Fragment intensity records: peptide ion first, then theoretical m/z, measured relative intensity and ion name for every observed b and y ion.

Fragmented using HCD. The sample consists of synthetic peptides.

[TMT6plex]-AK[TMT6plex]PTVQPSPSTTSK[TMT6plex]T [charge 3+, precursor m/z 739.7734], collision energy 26
329.736 3 b2++
428.786 2 b4++
475.771 23 y7++
477.323 2 y2
478.321 14 b5++
519.287 1 y8++
542.350 100 b6++
564.355 3 y3
567.814 29 y9++
590.876 5 b7++
631.843 2 y10++
634.392 57 b8++
658.465 3 b2
665.403 6 y4
726.435 6 b10++
766.451 4 y5
776.959 3 b11++
780.428 2 y13++
853.483 3 y6
870.998 1 b13++
950.536 22 y7
955.634 4 b5
959.057 1 y14++
1083.693 13 b6
1134.620 23 y9
1267.777 3 b8

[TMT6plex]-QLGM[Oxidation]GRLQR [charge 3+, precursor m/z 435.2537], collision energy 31
175.119 85 y1
208.634 5 y3++
286.685 5 y4++
303.178 21 y2
315.196 45 y5++
358.229 100 b1
416.262 45 y3
444.750 15 b6++
471.313 30 b2
473.766 8 y8++
501.292 16 b7++
528.334 84 b3
565.321 27 b8++
629.384 1 y5
675.370 5 b4
732.391 3 b5

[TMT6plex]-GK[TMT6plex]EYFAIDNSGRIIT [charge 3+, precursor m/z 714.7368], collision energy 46
120.066 5 y1
233.150 6 y2
287.192 15 b1
322.728 13 b2++
387.250 98 b3++
468.781 77 b4++
502.335 5 y4
542.316 100 b5++
559.356 7 y5
577.834 94 b6++
634.376 18 b7++
644.450 7 b2
646.388 10 y6
691.890 52 b8++
748.911 14 b9++
760.431 54 y7
773.492 14 b3
820.938 6 b11++
875.458 12 y8
928.509 7 y14++
936.555 8 b4
988.542 6 y9
1059.579 8 y10
1083.624 8 b5
1154.661 6 b6
1206.648 5 y11
1369.711 5 y12
1382.772 2 b8

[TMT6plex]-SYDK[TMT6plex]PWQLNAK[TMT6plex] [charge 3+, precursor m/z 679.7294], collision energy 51
317.202 38 b1
376.276 29 y1
447.313 19 y2
476.779 6 b4++
480.266 16 b2
525.305 4 b5++
561.356 19 y3
595.292 100 b3
618.345 2 b6++
674.440 11 y4
682.374 4 b7++
802.498 4 y5
952.550 3 b4
988.578 1 y6
1085.630 3 y7
1235.682 1 b6

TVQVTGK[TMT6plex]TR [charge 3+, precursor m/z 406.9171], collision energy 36
175.119 48 y1
201.123 16 b2
276.167 3 y2
329.182 4 b3
345.727 13 y4++
396.250 40 y5++
445.785 47 y6++
509.814 100 y7++
559.348 10 y8++
690.446 3 y4
791.494 15 y5
890.562 4 y6

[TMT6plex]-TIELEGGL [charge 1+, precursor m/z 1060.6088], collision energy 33
331.218 41 b1
375.187 1 y4
444.302 33 b2
573.345 100 b3
686.429 45 b4
815.471 51 b5
872.493 17 b6
929.514 13 b7

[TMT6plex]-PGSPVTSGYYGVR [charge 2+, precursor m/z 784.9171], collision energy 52
175.119 100 y1
274.187 6 y2
327.223 4 b1
331.209 15 y3
384.244 48 b2
471.276 83 b3
494.272 11 y4
568.329 4 b4
657.336 4 y5
667.398 18 b5
714.357 5 y6
768.445 5 b6
801.389 4 y7
855.477 6 b7
902.437 2 y8
912.499 9 b8

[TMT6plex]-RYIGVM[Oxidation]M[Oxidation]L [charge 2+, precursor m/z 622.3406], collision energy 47
132.102 31 y1
279.137 12 y2
360.224 100 b4++
386.271 55 b1
409.758 78 b5++
483.276 18 b6++
549.335 19 b2
662.419 13 b3
719.440 97 b4
818.509 52 b5

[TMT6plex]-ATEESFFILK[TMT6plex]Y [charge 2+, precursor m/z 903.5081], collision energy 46
301.207 55 b1
402.255 34 b2
531.298 56 b3
539.339 28 y2
652.423 19 y3
660.340 88 b4
747.372 100 b5
765.507 6 y4
894.441 72 b6
912.576 4 y5
1041.509 41 b7
1154.593 5 b8

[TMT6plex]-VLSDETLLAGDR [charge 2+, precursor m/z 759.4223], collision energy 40
175.119 100 y1
290.146 5 y2
329.239 69 b1
347.167 9 y3
418.204 12 y4
437.735 3 y8++
442.323 17 b2
529.355 6 b3
531.289 6 y5
644.373 26 y6
745.420 13 y7
773.424 15 b5
874.463 40 y8
987.556 8 b7
989.490 3 y9
1076.522 6 y10
1100.640 2 b8
1189.606 6 y11

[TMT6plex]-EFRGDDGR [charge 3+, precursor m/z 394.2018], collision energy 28
175.119 31 y1
232.140 100 y2
331.695 9 b3++
338.162 2 y6++
347.167 32 y3
359.213 43 b1
411.696 40 y7++
417.719 31 b5++
462.194 6 y4
475.232 62 b6++
503.743 14 b7++
506.281 15 b2
519.216 30 y5

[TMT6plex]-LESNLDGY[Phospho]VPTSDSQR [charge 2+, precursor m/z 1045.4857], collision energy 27
175.119 14 y1
303.178 5 y2
343.254 17 b1
390.210 71 y3
472.297 27 b2
505.237 7 y4
559.329 9 b3
592.269 17 y5
673.372 12 b4
693.316 1 y6
786.456 15 b5
790.369 50 y7
889.437 10 y8
901.483 100 b6
958.504 3 b7
1132.467 2 y9
1189.489 68 y10
1201.534 11 b8
1300.602 34 b9
1304.516 9 y11
1417.599 5 y12
1498.703 4 b11
1531.642 3 y13
1618.674 8 y14
1700.762 14 b13
1747.717 4 y15
1915.852 2 b15

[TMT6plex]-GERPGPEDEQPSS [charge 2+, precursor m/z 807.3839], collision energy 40
193.082 11 y2
287.192 3 b1
290.135 34 y3
412.235 2 b6++
416.234 8 b2
476.756 11 b7++
534.270 100 b8++
572.335 13 b3
598.791 39 b9++
662.820 38 b10++
711.347 6 b11++
726.410 2 b5
754.863 5 b12++
952.505 4 b7
1042.432 3 y10
1067.532 35 b8
1196.574 21 b9
1198.533 2 y11
1324.633 14 b10